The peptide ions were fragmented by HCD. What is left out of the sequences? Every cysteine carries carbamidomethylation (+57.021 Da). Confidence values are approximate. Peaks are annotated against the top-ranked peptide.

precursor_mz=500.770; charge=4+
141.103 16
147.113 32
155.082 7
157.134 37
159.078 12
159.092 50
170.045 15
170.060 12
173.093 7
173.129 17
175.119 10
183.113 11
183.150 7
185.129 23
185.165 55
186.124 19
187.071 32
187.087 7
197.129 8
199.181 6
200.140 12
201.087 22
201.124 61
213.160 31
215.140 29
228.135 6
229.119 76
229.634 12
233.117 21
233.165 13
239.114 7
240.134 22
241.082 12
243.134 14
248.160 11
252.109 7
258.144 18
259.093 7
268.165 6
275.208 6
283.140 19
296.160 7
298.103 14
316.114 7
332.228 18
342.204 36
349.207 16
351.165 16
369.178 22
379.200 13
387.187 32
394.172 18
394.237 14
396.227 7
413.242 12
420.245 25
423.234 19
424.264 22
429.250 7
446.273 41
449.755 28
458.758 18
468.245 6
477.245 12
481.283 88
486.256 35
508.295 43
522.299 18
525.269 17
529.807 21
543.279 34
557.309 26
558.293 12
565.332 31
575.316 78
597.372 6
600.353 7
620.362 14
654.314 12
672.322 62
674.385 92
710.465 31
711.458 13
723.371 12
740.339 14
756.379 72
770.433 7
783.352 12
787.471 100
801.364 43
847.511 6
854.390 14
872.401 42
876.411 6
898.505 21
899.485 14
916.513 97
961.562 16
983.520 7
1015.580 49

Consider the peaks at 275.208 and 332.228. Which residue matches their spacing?
Gap 57.020: glycine (G), residue mass 57.021.

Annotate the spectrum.
147.113 (y1 +K); 275.208 (y2 +K); 332.228 (y3 +G); 446.273 (y4 +N); 575.316 (y5 +E); 674.385 (y6 +V); 787.471 (y7 +L); 394.237 (y7++); 916.513 (y8 +E); 458.758 (y8++); 1015.580 (y9 +V); 508.295 (y9++); 600.353 (y11++ +AI); 258.144 (b2 +KE); 387.187 (b3 +E); 486.256 (b4 +V); 543.279 (b5 +G); 672.322 (b6 +E); 801.364 (b7 +E); 872.401 (b8 +A); 429.250 (y4-NH3); 557.309 (y5-H2O); 558.293 (y5-NH3); 770.433 (y7-NH3); 898.505 (y8-H2O); 899.485 (y8-NH3); 449.755 (y8-H2O++); 240.134 (b2-H2O); 369.178 (b3-H2O); 468.245 (b4-H2O); 525.269 (b5-H2O); 654.314 (b6-H2O); 783.352 (b7-H2O); 854.390 (b8-H2O); 157.134 (internal AI-CO); 159.078 (internal GE-CO); 173.093 (internal EA-CO); 185.129 (internal AI); 185.165 (internal IV-CO); 186.124 (internal GK); 187.071 (internal GE); 201.087 (internal EA); 201.124 (internal EV-CO); 213.160 (internal IV); 215.140 (internal EL-CO); 229.119 (internal EV); 241.082 (internal EE-H2O); 243.134 (internal EL); 259.093 (internal EE); 298.103 (internal GEE-H2O); 316.114 (internal GEE); 342.204 (internal IVE); 413.242 (internal EAIV)

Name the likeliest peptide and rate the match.
KEEVGEEAIVELVENGKK [99%]

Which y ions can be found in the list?
y1, y2, y3, y4, y5, y6, y7, y8, y9 and y11.

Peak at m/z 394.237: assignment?
m/z 394.237 is assigned as y7++, that is, the last 7 residues (LVENGKK), charge 2+.

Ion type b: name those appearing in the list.
b2, b3, b4, b5, b6, b7 and b8.

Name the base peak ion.
Identity of m/z 787.471: y7 - the last 7 residues (LVENGKK), charge 1+.